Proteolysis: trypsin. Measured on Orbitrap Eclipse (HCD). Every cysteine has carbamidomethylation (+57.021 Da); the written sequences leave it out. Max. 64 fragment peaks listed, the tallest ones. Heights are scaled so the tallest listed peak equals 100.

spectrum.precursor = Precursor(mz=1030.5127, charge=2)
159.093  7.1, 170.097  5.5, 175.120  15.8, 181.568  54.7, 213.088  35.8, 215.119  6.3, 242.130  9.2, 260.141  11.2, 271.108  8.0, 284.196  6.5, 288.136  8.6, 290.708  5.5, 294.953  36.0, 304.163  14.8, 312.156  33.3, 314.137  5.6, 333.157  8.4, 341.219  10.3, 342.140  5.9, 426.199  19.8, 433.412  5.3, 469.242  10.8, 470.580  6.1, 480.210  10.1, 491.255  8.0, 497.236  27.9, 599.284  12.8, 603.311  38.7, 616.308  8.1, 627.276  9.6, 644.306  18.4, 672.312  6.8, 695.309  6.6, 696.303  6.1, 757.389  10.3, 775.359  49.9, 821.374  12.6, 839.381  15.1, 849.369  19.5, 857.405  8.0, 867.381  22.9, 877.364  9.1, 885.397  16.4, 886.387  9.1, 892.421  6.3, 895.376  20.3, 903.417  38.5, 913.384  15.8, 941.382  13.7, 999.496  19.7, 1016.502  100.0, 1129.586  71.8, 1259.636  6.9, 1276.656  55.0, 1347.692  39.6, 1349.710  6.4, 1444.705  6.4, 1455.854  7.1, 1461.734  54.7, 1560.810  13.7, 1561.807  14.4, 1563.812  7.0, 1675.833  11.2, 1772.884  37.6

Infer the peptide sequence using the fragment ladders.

Converting the precursor at m/z 1030.5127 (2+) to neutral mass gives 2059.011 Da.

The y-ion series, read from the C-terminus, with a start of 19.018 (water plus a proton):
y1 175.120: +156.102 = R
y2 304.163: +129.043 = E
y4 603.311: +299.148 = maybe L/I + W; order not shown
y6 775.359: +172.048 = maybe D + G; order not shown
y7 903.417: +128.058 = Q
y8 1016.502: +113.085 = L/I
y9 1129.586: +113.084 = L/I
y10 1276.656: +147.070 = F
y11 1347.692: +71.036 = A
y12 1461.734: +114.042 = N
y13 1560.810: +99.076 = V
y14 1675.833: +115.023 = D
y15 1772.884: +97.051 = P
From the last y ion to the intact peptide (MH+): 287.13 = maybe M + R, or T + W; order not shown

b ladder as read from the N-terminus, with a proton (1.007) as the base:
b2 288.136: +287.129 = maybe M + R, or T + W; order not shown
b ion 599.284: +311.148 = a gap of unknown composition

From these steps alone: <287.129>PDVNAFLLQ<172.048><299.148>ER. L stands for leucine or isoleucine, which have the same mass.

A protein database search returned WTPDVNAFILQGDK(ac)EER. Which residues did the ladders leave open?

Gap 287.129 -> WT (287.127)
Gap 172.048 -> GD (172.048)
Gap 299.148 -> K(ac)E (299.148)
The whole peptide comes to 2059.001 Da, against 2059.011 measured.

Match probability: 0.99
Fragment ions:
159.09 immonium W
175.12 y1
213.09 int. PD
260.14 a2
288.14 b2
304.16 y2
312.16 int. PDV
314.14 int. TPD
333.16 int. NAF
426.20 int. PDVN
497.24 int. PDVNA
599.28 b5
603.31 y4
644.31 int. PDVNAF
695.31 b6-H2O
696.30 b6-NH3
775.36 y6
886.39 y7-NH3
903.42 y7
1016.50 y8
1129.59 y9
1259.64 y10-NH3
1276.66 y10
1347.69 y11
1444.71 y12-NH3
1461.73 y12
1560.81 y13
1561.81 y13 iso1
1675.83 y14
1772.88 y15